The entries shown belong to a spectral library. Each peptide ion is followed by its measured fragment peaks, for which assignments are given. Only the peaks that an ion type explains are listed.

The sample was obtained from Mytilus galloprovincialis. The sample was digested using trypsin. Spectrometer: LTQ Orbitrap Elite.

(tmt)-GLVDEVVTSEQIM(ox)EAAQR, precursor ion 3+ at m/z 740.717
101.070	46	immonium Q
102.055	65	immonium E
158.092	31	y1-17
175.119	198	y1
230.170	188	whole tag
286.152	35	y2-17
287.193	36	b1
303.177	36	y2
372.282	53	a2
374.214	76	y3
400.276	161	b2
499.343	116	b3
574.295	55	y5
614.370	555	b4
657.332	171	y6-64
715.418	213	a5
721.330	45	y6
743.413	999	b5
770.415	70	y7-64
814.487	84	a6
834.412	36	y7
842.480	514	b6
898.473	91	y8-64
941.549	88	b7
1027.510	59	y9-64
Confidence: 0.99

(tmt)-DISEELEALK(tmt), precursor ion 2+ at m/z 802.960
230.170	999	whole tag
328.113	36	int SEE-18
345.197	915	b1
346.125	68	int SEE
376.275	382	y1
430.285	214	a2
458.281	265	b2
489.359	245	y2
517.318	40	a3
545.311	94	b3
560.395	244	y3
646.358	103	a4
674.355	303	b4
689.439	231	y4
888.481	64	a6
916.482	335	b6
931.561	75	y6
1045.523	606	b7
1116.559	166	b8
1147.633	129	y8
Confidence: 0.99

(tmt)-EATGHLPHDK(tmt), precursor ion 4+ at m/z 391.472
102.055	15	immonium E
110.071	999	immonium H
167.093	75	int GH-28
195.088	235	int GH
207.124	85	int PH-28
223.156	122	int HL-28
230.170	477	whole tag
235.119	87	int PH
251.150	67	int HL
253.093	28	int HD
278.124	26	int TGH-18
296.135	55	int TGH
308.171	57	int GHL
331.218	160	a1
350.146	19	int PHD
359.213	553	b1
367.172	16	int ATGH
376.276	398	y1
402.255	144	a2
430.250	323	b2
491.303	512	y2
503.301	37	a3
513.288	72	b3-18
531.298	152	b3
560.324	31	a4
570.306	48	b4-18
588.319	487	b4
628.361	487	y3
697.383	203	a5
707.365	21	b5-18
725.371	171	b5
725.420	347	y4
Confidence: 0.99

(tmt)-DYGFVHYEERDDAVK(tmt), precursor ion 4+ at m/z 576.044
120.081	441	immonium F
136.075	260	immonium Y
230.170	431	whole tag
345.197	285	b1
376.275	482	y1
475.344	111	y2
480.265	91	a2
508.260	192	b2
537.286	117	a3
546.379	173	y3
565.281	999	b3
684.355	721	a4
712.350	959	b4
745.876	142	y10(2+)
783.422	97	a5
811.419	352	b5
1353.683	351	y9
Confidence: 0.99